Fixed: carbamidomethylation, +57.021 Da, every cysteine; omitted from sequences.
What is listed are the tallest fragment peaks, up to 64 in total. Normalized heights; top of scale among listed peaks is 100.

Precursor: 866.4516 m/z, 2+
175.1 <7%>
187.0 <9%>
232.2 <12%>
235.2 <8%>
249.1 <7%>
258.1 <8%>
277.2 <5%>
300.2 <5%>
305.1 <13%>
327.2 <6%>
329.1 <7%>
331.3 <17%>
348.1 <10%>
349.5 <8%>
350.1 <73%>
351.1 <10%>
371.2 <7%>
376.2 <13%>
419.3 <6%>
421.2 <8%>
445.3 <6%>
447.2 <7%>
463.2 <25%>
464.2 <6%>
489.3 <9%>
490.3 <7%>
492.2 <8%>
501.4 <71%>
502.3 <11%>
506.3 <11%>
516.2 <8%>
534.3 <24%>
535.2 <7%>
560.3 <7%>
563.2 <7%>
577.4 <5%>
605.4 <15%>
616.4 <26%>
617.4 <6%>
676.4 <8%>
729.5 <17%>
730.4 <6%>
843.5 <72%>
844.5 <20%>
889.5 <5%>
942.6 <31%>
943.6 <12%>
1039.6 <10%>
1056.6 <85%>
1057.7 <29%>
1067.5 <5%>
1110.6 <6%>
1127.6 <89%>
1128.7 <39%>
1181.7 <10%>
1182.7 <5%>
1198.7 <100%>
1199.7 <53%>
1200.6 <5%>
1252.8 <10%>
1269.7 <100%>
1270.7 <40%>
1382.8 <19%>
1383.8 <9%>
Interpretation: DAYLAAANVNIDGIVGR - 99%
PTMs: none; Molecular formula: C75H122N22O25; Calculated monoisotopic mass: 1730.8951 Da; Precursor error: -3.8 ppm; Explained intensity: 87%; Backbone bonds with an ion: 14 of 16; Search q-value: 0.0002; Neutral mass: 1730.889 Da
Fragment annotation: 1198.7 y12 | 1269.7 y13 | 1127.6 y11 | 1056.6 y10 | 350.1 b3 | 843.5 y8 | 501.4 y5 | 1199.7 y12+i | 1270.7 y13+i | 1128.7 y11+i | 942.6 y9 | 1057.7 y10+i | 616.4 y6 | 463.2 b4 | 534.3 b5 | 844.5 y8+i | 1382.8 y14 | 331.3 y3 | 729.5 y7 | 605.4 b6 | 232.2 y2 | 943.6 y9+i | 506.3 a5 | 502.3 y5+i | 351.1 b3+i | 1039.6 y10-NH3 | 1252.8 y13-NH3 | 1181.7 y12-NH3 | 1383.8 y14+i | 187.0 b2 | 516.2 b5-H2O | 676.4 b7 | 535.2 b5+i | 175.1 y1 | 617.4 y6+i | 445.3 b4-H2O | 1110.6 y11-NH3 | 464.2 b4+i | 730.4 y7+i | 1182.7 y12-NH3+i | 889.5 b9 | 577.4 a6

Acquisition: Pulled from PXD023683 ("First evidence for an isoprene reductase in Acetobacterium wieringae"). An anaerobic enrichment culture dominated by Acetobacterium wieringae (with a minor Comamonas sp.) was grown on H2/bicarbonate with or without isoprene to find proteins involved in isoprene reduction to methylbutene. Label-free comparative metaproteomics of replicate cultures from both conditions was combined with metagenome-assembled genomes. Pooled cell aggregates bead-beaten, 30 kDa filter washed, FASP with DTT/iodoacetamide and trypsin; nanoLC C18 30 min gradient, Orbitrap Fusion Lumos positive ESI data-dependent acquisition, label-free. Sample conditions: organism: enrichment culture (Acetobacterium wieringae and Comamonas sp.); material: cells; medium: H2/bicarbonate minimal medium; treatment: isoprene; time: 10 days. Protein digestion was performed with trypsin. The spectra come from Orbitrap Fusion Lumos, and fragmentation was by HCD. MS2 resolution: low (0.5 m/z tolerance).